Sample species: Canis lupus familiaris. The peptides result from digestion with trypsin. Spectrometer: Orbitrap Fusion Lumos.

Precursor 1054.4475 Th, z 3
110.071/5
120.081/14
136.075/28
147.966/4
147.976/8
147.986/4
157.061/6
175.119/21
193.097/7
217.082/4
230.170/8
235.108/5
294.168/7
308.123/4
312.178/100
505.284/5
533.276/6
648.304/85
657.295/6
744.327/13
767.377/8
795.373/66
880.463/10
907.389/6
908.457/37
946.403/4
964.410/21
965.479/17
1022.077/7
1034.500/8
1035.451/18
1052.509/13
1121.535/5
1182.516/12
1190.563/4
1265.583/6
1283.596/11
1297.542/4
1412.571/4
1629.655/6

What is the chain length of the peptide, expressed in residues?
Residues: 27.

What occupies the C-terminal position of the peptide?
It is arginine (R).

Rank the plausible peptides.
[TMT6plex]-SSEDFLGSSSGYSSEDDFAGYSETDHR (confidence 99%)

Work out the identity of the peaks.
y2 (312.178), b4 (648.304), b5 (795.373), b6 (908.457), imm Y (136.075), y1 (175.119), y8 (964.410), y9 (1035.451), b7 (965.479), imm F (120.081), b8 (1052.509), y6 (744.327), y10 (1182.516), b11 (1283.596), a6 (880.463), b8-H2O (1034.500), cleaved tag (230.170), a5 (767.377), y2-H2O (294.168), b3 (533.276), y5 (657.295), y7 (907.389), b11-H2O (1265.583), b9-H2O (1121.535), a3 (505.284), imm H (110.071), int. SE (217.082), y8-H2O (946.403), y12 (1412.571), int. SGY (308.123), y11 (1297.542)